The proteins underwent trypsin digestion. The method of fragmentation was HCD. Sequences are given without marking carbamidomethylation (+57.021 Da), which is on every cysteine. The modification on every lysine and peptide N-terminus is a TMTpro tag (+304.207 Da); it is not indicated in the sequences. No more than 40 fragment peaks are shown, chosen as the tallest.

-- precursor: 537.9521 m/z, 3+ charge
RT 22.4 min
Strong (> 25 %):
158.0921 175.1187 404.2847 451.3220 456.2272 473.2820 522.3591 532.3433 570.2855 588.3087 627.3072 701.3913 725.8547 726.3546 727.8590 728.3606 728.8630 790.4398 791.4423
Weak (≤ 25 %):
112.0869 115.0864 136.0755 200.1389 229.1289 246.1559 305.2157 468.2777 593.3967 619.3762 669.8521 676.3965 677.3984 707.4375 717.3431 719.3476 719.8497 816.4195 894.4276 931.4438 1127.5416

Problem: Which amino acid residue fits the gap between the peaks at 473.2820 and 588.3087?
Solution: The spacing of 115.0267 matches aspartate (D), whose residue mass is 115.0269.

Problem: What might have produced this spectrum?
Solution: YGRDDIDNIAR [confident]

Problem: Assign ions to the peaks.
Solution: {"y1": 175.1187, "y4": 473.2820, "b8++": 627.3072, "y6": 701.3913, "b7++": 570.2855, "b5++": 456.2272, "y1-NH3": 158.0921, "y5": 588.3087, "imm. Y": 136.0755, "y8": 931.4438, "y7": 816.4195, "y10-NH3": 1127.5416, "intact tag": 305.2157, "imm. R-NH3": 112.0869, "y2": 246.1559, "b5-NH3": 894.4276, "y2-NH3": 229.1289, "b1": 468.2777}

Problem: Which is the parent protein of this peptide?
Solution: SWI/SNF-related matrix-associated actin-dependent regulator of chromatin subfamily A member 1 (SMARCA1, P28370), residues 863 to 873.

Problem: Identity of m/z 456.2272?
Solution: m/z 456.2272, ion b5++, the first 5 residues (YGRDD), charge 2+.